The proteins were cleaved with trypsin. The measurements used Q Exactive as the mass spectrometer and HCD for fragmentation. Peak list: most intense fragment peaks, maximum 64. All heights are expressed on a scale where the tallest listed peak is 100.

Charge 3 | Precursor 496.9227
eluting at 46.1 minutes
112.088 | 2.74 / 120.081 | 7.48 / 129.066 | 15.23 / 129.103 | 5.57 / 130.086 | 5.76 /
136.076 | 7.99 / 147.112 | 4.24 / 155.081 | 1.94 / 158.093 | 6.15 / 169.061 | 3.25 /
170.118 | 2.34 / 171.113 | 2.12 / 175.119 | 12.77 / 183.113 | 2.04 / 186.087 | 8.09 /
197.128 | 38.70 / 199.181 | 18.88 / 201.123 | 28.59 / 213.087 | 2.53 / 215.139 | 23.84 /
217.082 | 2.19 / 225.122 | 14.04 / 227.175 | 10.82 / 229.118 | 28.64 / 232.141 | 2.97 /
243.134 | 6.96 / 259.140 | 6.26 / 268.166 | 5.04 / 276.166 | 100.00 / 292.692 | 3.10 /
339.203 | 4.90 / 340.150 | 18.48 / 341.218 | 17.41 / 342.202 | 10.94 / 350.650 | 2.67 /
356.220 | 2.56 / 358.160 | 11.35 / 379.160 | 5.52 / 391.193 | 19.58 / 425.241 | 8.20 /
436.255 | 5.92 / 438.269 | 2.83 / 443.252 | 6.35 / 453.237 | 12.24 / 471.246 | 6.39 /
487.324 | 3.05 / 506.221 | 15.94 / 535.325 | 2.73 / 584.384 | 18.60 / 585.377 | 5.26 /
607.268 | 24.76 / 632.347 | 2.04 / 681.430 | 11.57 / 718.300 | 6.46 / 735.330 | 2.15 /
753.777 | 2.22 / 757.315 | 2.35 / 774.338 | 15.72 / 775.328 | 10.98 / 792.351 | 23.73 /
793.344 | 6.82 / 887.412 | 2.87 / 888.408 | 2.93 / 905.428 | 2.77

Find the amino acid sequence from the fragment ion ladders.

Charge 3+ and m/z 496.9227 put the neutral mass of the precursor at 1487.746 Da.

y ions: C-terminus first, starting mass water plus a proton (19.018):
y1 175.119: +156.101 = R
y2 276.166: +101.047 = T
y3 391.193: +115.027 = D
y4 506.221: +115.028 = D
y5 607.268: +101.047 = T
y6 735.330: +128.062 = Q
y7 792.351: +57.021 = G
y8 905.428: +113.077 = L/I
Taking the last y ion from MH+ leaves 583.33 = a stretch that the mass alone does not identify

Stepping through the b ions from the N-terminus, beginning from a proton (1.007):
b2 243.134: +242.127 = a gap consistent with E + L/I, or K + N
b3 358.160: +115.026 = D
b4 471.246: +113.086 = L/I

Between the cleavages of b 471.246 and y 905.428, by the precursor mass: 113.09 = L/I

Together the steps give (242.127 Da)DLLLGQTDDTR, with each open stretch written as its mass. L = Leu or Ile.

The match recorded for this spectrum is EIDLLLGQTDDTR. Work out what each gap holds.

The gap of 242.127 is EI, calculated 242.127.
Its calculated mass is 1487.747 Da, and the precursor gives 1487.746.

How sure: near certain
Ion assignments:
imm(R-NH3): 112.088
y1-NH3: 158.093
internal LG: 171.113
y1: 175.119
internal GQ: 186.087
internal LL-CO: 199.181
internal ID-CO: 201.123
a2: 215.139
internal TD: 217.082
b2-H2O: 225.122
internal LL: 227.175
internal ID: 229.118
b2: 243.134
y2-NH3: 259.140
y2: 276.166
b3-H2O: 340.150
internal IDL: 342.202
b3: 358.160
y3: 391.193
a4: 443.252
b4-H2O: 453.237
b4: 471.246
y4: 506.221
y5: 607.268
y6-NH3: 718.300
y6: 735.330
y7-H2O: 774.338
y7-NH3: 775.328
y7: 792.351
y8-H2O: 887.412
y8-NH3: 888.408
y8: 905.428